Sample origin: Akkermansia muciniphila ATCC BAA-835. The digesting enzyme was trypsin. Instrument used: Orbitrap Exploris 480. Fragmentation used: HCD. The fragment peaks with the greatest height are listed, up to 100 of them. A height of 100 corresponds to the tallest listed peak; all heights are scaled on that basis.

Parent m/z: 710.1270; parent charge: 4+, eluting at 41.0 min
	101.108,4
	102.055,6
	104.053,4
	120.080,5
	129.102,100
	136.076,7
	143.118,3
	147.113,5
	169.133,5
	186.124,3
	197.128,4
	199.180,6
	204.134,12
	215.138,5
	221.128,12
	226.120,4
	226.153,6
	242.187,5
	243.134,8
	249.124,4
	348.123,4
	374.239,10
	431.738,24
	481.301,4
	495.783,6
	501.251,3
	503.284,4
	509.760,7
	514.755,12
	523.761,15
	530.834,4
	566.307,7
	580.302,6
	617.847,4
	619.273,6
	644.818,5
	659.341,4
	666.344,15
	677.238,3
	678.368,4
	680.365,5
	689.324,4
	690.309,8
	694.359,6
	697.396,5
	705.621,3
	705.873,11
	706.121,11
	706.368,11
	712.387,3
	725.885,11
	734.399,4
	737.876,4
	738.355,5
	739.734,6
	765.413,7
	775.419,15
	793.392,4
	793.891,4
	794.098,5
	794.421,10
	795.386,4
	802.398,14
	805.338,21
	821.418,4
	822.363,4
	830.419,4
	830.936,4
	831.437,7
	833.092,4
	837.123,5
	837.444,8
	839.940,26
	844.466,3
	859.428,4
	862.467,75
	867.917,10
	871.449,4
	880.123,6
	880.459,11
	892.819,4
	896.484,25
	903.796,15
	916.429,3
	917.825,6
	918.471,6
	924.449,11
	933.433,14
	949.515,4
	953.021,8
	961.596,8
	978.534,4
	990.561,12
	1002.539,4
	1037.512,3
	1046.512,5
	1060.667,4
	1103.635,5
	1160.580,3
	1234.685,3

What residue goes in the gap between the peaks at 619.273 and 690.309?
Measured gap 71.036 versus residue mass 71.037: a match to alanine (A).

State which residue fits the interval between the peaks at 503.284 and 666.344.
That is a gap of 163.060, so it matches tyrosine (Y) (residue mass 163.063).

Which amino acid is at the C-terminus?
K, lysine.

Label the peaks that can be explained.
a1 = 101.108 | imm E = 102.055 | imm M = 104.053 | y1-18 = 129.102 | imm Y = 136.076 | y1 = 147.113 | internal PV-28 = 169.133 | y2-18 = 186.124 | internal PV = 197.128 | y2 = 204.134 | internal IE-28 = 215.138 | b2 = 226.153 | internal KL = 242.187 | internal IE = 243.134 | internal SEM = 348.123 | y4 = 374.239 | y8^2 = 431.738 | y9^2 = 495.783 | y5 = 503.284 | b9-18^2 = 514.755 | b9^2 = 523.761 | b10^2 = 580.302 | y11^2 = 617.847 | b5 = 619.273 | b11^2 = 644.818 | b17^3 = 659.341 | y6 = 666.344 | internal PDYDAD = 677.238 | b6 = 690.309 | b12^2 = 694.359 | parent-18^4 = 705.621 | parent-17^4 = 705.873 | parent-17^4 M+1 = 706.121 | parent-17^4 M+2 = 706.368 | y13^2 = 725.885 | b13^2 = 737.876 | y7 = 765.413 | y14^2 = 775.419 | b14-18^2 = 793.392 | b14-17^2 = 793.891 | b14^2 = 802.398 | b7 = 805.338 | y15-18^2 = 830.936 | y15-17^2 = 831.437 | y22^3 = 833.092 | y15^2 = 839.940 | y8-18 = 844.466 | y8 = 862.467 | b15^2 = 867.917 | y23^3 = 871.449 | y16^2 = 896.484 | y24^3 = 903.796 | b16^2 = 924.449 | b8 = 933.433 | y17^2 = 953.021 | y9 = 990.561 | b9 = 1046.512 | y10 = 1103.635 | y11 = 1234.685

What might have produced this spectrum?
#1 KPDYDADKLIEVSEMLKPVYEGLGK [probable, 90%]